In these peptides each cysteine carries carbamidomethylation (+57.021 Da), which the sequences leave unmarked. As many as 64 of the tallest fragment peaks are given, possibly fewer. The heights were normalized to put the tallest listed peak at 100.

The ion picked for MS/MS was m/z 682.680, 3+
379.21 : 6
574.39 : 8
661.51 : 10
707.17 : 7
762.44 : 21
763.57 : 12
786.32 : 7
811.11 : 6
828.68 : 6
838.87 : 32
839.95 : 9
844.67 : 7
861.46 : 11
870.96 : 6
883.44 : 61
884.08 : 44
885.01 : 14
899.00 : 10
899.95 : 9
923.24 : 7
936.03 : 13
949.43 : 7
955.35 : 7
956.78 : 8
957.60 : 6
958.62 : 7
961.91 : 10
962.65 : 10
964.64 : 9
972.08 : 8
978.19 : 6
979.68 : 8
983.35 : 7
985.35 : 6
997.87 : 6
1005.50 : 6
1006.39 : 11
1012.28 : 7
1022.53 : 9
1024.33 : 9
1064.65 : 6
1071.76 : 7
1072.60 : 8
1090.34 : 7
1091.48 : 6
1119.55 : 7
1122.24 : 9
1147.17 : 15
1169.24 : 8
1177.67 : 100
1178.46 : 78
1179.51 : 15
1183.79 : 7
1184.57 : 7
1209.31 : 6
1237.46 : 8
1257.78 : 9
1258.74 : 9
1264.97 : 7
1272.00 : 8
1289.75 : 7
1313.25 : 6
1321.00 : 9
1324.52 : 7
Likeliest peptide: DDNQELLDELVTSLSQVK (90%)
Modified residues: none | Molecular formula: C86H144N22O35 | Monoisotopic mass: 2045.0164 Da | Bonds covered: 5 of 17 | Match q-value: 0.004 | From protein: ATP synthase subunit b (atpF, P57120)
Peak labels:
762.44	y7
763.57	y7 M+1
861.46	y8
661.51	y6
574.39	y5
1072.60	b9

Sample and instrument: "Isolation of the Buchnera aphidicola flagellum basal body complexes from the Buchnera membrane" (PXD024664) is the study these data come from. Derived from Buchnera aphidicola str. APS (Acyrthosiphon pisum). Sample details: strain: APS (symbiont of Acyrthosiphon pisum); material: Buchnera cells isolated from pea aphids; host: Acyrthosiphon pisum line LSR1, 4th instar. The protein sample was treated with trypsin for digestion. Analysis was carried out on Orbitrap Fusion. Fragment masses are of low resolution, good to about 0.5 m/z.